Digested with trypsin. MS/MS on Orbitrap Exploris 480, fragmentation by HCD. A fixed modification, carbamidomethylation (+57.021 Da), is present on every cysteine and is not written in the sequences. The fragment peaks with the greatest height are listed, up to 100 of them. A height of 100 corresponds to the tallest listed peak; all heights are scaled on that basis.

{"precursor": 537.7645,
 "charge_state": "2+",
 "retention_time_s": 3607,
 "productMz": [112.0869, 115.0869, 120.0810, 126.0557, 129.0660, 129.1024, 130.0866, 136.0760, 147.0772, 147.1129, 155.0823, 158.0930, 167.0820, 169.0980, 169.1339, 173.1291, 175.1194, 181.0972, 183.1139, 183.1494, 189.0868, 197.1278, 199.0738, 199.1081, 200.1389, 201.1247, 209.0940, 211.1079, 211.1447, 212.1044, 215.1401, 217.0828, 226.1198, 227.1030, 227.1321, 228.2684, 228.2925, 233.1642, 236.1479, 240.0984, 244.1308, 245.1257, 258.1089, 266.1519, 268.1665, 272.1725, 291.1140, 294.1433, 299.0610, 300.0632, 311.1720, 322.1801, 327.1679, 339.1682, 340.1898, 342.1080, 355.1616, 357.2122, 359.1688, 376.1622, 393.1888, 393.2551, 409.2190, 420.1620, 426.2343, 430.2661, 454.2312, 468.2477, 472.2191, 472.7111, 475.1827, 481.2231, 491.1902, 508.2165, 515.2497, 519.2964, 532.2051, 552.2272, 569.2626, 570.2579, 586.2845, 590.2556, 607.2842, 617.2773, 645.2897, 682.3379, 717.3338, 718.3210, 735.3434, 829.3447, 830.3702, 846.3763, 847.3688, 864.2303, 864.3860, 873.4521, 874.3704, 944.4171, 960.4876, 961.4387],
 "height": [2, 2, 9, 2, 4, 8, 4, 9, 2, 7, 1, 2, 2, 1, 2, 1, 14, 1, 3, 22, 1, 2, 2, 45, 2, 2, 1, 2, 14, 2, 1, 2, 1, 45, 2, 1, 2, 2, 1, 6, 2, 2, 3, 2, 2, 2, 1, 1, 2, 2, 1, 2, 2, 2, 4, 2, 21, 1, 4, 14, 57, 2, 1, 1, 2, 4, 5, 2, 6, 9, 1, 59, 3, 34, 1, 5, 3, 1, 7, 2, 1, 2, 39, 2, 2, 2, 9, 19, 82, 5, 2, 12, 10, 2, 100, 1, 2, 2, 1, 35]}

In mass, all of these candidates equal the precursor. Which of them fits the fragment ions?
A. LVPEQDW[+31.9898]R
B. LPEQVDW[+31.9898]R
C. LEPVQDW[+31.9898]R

Option: B; peptide: LPEQVDW[+31.9898]R. How many b and y ions does each candidate match? 6 for A, 12 for B and 8 for C.

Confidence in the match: high
Fragment matches:
112.0869: R-17 immonium
158.0930: y(1)-17
175.1194: y(1)
183.1494: a(2)
199.1081: int. PE-28
209.0940: int. PE-18
211.1447: b(2)
227.1030: int. PE
240.0984: int. EQ-18
258.1089: int. EQ
322.1801: b(3)-18
340.1898: b(3)
355.1616: int. PEQ
359.1688: y(5)-18^2
376.1622: y(2)-17
393.1888: y(2)
454.2312: int. PEQV
468.2477: b(4)
472.2191: y(7)-18^2
472.7111: y(7)-17^2
481.2231: y(7)^2
491.1902: y(3)-17
508.2165: y(3)
590.2556: y(4)-17
607.2842: y(4)
682.3379: b(6)
717.3338: y(5)-18
718.3210: y(5)-17
735.3434: y(5)
846.3763: y(6)-18
864.3860: y(6)
944.4171: y(7)-17
961.4387: y(7)